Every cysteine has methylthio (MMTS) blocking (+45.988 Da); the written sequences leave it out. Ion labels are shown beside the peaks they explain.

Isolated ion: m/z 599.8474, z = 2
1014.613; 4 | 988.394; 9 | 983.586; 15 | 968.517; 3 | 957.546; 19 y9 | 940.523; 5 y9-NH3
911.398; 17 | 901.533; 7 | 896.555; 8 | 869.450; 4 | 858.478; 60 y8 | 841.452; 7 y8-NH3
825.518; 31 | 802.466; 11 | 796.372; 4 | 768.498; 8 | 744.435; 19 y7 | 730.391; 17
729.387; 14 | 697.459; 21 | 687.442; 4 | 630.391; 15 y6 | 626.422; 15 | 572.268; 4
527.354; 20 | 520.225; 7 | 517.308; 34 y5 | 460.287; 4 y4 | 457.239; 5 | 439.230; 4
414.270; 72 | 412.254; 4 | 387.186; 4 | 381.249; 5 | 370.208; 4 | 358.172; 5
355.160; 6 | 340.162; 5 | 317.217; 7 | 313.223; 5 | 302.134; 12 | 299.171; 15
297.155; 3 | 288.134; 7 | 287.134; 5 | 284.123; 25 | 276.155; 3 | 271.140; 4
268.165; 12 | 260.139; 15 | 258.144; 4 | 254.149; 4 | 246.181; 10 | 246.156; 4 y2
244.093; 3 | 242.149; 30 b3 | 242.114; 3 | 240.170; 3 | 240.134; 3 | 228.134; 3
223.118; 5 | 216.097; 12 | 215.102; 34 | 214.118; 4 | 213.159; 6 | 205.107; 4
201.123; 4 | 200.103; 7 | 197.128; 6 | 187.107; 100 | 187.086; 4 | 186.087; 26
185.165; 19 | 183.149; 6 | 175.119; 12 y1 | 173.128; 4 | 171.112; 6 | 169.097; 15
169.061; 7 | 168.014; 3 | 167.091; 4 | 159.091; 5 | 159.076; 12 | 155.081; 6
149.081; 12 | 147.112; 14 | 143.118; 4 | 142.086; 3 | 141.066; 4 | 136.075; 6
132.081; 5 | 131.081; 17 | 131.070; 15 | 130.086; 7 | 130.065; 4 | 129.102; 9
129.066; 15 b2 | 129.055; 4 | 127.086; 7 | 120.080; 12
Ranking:
1. AGLVNNLGTIAR	confident, 99%
Elemental formula: C51H91N17O16; Calculated mass: 1197.6830 Da; Precursor error: -2.3 ppm; Cleavages seen: 9 of 11; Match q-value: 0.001; Protein match: Histidine kinase/HSP90-like ATPase domain-containing protein (AXG93_4689s1050, A0A176WK91); Measured neutral mass: 1197.680 Da

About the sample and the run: Origin (species): Marchantia polymorpha. Proteolysis was carried out with trypsin. How were the spectra acquired? On Orbitrap Exploris 480, using HCD.